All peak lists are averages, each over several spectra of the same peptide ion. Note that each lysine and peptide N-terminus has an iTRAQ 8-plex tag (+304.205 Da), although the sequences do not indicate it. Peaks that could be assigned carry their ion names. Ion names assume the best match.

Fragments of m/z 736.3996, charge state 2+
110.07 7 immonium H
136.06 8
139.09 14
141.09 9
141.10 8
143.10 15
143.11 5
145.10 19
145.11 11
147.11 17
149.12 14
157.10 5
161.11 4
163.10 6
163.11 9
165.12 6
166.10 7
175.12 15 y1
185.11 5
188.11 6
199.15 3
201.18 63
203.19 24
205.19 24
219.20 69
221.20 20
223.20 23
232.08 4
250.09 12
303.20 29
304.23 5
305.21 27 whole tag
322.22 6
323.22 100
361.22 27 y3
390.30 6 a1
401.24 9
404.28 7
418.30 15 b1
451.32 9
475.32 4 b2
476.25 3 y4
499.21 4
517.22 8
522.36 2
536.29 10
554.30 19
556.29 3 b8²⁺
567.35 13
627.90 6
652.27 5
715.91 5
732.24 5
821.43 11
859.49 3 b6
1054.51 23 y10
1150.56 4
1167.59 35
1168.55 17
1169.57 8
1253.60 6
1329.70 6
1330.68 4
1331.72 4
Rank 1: LGGAQQHDSVR
ID confidence: good
PTMs: only the fixed ones | Matched intensity: 15% | Cleavages seen: 6 of 10 | From protein: Outer membrane protein W (ompW, P0A915) | Species: Escherichia coli | Order not fixed by the main ion series: G3-Q6, S9-V10

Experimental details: Sample organism: Escherichia coli. For these spectra the fragmentation method was HCD.